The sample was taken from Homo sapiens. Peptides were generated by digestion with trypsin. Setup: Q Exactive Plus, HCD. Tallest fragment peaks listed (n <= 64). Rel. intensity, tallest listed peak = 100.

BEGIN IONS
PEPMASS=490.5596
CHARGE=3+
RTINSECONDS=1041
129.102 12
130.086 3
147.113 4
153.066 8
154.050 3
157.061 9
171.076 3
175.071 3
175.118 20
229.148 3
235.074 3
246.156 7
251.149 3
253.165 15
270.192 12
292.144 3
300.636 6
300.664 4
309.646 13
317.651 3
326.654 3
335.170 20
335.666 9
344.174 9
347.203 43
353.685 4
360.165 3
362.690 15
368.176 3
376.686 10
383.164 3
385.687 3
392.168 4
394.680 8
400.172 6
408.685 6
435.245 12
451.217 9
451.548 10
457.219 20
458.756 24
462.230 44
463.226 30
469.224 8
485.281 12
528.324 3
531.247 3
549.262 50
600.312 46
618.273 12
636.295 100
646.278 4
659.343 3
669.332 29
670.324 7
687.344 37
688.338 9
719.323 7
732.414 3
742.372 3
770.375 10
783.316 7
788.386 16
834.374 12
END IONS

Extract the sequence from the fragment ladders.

The neutral mass is 1468.657 Da for the 3+ precursor at m/z 490.5596.

Here is the y series, read from the C-terminus and starting from water plus a proton (19.018):
y1 175.118: +156.100 = R
y2 246.156: +71.038 = A
y3 347.203: +101.047 = T
y4 462.230: +115.027 = D
y5 549.262: +87.032 = S
y6 636.295: +87.033 = S
Beyond the last y ion, up to the whole peptide (MH+): 833.37 = a gap (residues unknown)

In the b series, reading runs from the N-terminus and begins at a proton (1.007):
b2 270.192: +269.185 = maybe L/I + R; order not shown
b4 485.281: +215.089 = maybe N + T, or Q + S; order not shown
b5 600.312: +115.031 = D
b6 687.344: +87.032 = S
b7 834.374: +147.030 = M(+15.99)

Together the steps give <269.185><215.089>DSM[+15.9949]SSDTAR, with each open stretch written as its mass.

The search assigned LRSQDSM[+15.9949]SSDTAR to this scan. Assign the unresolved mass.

- LR: calculated 269.185, observed 269.185
- SQ: calculated 215.091, observed 215.089
Peptide mass: 1468.658 Da (calculated).

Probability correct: 99%
Identified fragments: int(SS-H2O) 157.061 | int(SS) 175.071 | y1 175.118 | int(SM[+15.9949]) 235.074 | y2 246.156 | b2-NH3 253.165 | b2 270.192 | b5-NH3^2 292.144 | y6-H2O^2 309.646 | b6-H2O^2 335.170 | b6^2 344.174 | y3 347.203 | y7-H2O^2 383.164 | y7^2 392.168 | b7-H2O^2 408.685 | y4 462.230 | p-CH4SO^3 469.224 | b4 485.281 | y5-H2O 531.247 | y5 549.262 | b5 600.312 | y6 636.295 | a6 659.343 | b6-H2O 669.332 | b6 687.344 | b7-CH4SO 770.375 | b7 834.374